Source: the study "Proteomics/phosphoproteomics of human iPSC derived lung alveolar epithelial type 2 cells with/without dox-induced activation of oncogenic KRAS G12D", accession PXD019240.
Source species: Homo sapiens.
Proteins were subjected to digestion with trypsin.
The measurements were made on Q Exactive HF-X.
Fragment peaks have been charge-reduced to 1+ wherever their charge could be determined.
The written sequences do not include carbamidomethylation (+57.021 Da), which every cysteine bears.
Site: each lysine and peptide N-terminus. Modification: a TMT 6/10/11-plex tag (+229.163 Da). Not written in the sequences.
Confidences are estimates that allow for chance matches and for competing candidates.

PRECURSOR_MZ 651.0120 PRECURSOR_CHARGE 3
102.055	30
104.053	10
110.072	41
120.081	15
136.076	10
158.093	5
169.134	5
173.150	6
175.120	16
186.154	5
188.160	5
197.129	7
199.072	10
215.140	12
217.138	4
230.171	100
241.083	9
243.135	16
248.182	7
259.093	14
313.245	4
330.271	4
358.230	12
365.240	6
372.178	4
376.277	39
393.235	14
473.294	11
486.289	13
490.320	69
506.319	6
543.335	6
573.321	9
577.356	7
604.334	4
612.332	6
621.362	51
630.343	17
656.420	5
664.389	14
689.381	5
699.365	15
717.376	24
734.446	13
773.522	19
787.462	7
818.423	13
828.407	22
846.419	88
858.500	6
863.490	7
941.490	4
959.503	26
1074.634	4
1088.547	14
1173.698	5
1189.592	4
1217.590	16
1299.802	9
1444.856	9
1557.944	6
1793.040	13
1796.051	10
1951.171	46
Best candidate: QQSGSELEELMNK (confidence 0.99)
Modifications: only the fixed ones; Elemental formula: C76[13C]8H141N19[15N]2O29S; Theoretical neutral mass: 1950.0134 Da; Precursor mass error: +0.4 ppm; Explained intensity: 67%; Cleavages seen: 12 of 12; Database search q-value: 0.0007; Protein's organism: Homo sapiens; Order taken from the database: none
Assigned peaks: 102.055 is immonium E | 104.053 is immonium M | 215.140 is internal EL-CO | 230.171 is intact tag | 241.083 is internal EE-H2O | 243.135 is internal EL | 259.093 is internal EE | 358.230 is b1 | 372.178 is internal ELE | 376.277 is y1 | 473.294 is y2-NH3 | 486.289 is b2 | 490.320 is y2 | 573.321 is b3 | 604.334 is y3-NH3 | 612.332 is b4-H2O | 621.362 is y3 | 630.343 is b4 | 689.381 is a5 | 699.365 is b5-H2O | 717.376 is b5 | 734.446 is y4 | 818.423 is a6 | 828.407 is b6-H2O | 846.419 is b6 | 863.490 is y5 | 941.490 is b7-H2O | 959.503 is b7 | 1088.547 is b8 | 1189.592 is a9 | 1217.590 is b9